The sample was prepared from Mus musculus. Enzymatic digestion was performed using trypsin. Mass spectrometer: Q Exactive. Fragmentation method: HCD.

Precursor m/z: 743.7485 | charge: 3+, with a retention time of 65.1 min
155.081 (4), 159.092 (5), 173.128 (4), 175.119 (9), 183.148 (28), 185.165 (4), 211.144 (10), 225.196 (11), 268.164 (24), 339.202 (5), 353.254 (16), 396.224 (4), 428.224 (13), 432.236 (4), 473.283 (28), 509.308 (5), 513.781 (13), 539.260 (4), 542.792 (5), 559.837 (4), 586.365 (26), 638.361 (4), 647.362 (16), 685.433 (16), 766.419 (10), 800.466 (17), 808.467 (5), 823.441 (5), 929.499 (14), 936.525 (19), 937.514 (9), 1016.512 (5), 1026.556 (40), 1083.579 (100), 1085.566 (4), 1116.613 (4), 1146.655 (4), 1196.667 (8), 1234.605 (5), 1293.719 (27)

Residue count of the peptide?
Residue count: 20.

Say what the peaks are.
  175.119 y1 +R
  473.283 y4 +GLQ
  586.365 y5 +L
  685.433 y6 +V
  800.466 y7 +D
  929.499 y8 +E
  1026.556 y9 +P
  513.781 y9++
  1083.579 y10 +G
  1196.667 y11 +I
  1293.719 y12 +P
  647.362 y12++
  268.164 b3 +LGP
  509.308 b5 +LQ
  808.467 b7 +GK(gg)
  936.525 b8 +Q
  1146.655 b10 +PI
  638.361 y12-H2O++
  396.224 b7-NH3++
  155.081 int GP
  183.148 int PL-CO
  211.144 int PL
  339.202 int PLQ
  428.224 int QGK(gg)
  766.419 int PLQGK(gg)Q

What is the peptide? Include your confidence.
LGPLQGK(gg)QPIGPEDVLGLQR [almost certain]

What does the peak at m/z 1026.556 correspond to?
m/z 1026.556 is identified as y9, representing the last 9 residues (PEDVLGLQR), charge 1+.

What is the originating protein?
Protein unc-119 homolog A (Unc119, Q9Z2R6), residues 51 to 70.

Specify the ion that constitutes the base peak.
Identity of m/z 1083.579: y10 - the last 10 residues (GPEDVLGLQR), charge 1+.